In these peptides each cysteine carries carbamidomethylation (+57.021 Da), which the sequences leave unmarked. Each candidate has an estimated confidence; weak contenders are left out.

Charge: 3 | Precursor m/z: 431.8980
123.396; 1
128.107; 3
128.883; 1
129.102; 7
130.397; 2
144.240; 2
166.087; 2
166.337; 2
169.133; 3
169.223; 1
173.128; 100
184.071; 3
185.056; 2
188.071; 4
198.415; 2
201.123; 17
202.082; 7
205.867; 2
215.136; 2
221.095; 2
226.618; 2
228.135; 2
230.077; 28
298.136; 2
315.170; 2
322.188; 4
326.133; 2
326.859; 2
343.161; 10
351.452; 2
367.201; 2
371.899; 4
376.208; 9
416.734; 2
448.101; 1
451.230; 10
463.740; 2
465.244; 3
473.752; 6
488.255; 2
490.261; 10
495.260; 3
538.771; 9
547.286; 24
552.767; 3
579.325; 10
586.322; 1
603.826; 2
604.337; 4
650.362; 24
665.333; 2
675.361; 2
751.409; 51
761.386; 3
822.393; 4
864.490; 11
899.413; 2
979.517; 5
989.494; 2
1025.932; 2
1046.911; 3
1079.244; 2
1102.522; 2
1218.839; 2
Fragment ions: 166.087 [y1]; 322.188 [y2]; 451.230 [y3]; 579.325 [y4]; 650.362 [y5]; 751.409 [y6]; 376.208 [y6(2+)]; 864.490 [y7]; 979.517 [y8]; 490.261 [y8(2+)]; 547.286 [y9(2+)]; 603.826 [y10(2+)]; 201.123 [b2]; 315.170 [b3]; 367.201 [y6-H2O(2+)]; 538.771 [y9-NH3(2+)]; 298.136 [b3-NH3]; 173.128 [a2]; 202.082 [int ND-CO]; 228.135 [int LN]; 230.077 [int ND]; 343.161 [int LND]
Peptide: SLNDITAKERF 0.99
Mods: none
Molecular formula: C56H92N16O19
Monoisotopic mass: 1292.6725 Da
Precursor mass error: -0.2 ppm
Share of listed intensity explained: 77%
Backbone bonds with an ion: 10 of 10
Neutral mass: 1292.672 Da

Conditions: Sample organism: Homo sapiens. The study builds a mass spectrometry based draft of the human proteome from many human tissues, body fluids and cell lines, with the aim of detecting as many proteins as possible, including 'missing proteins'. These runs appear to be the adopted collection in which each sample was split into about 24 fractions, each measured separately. Peptides were fragmented with HCD.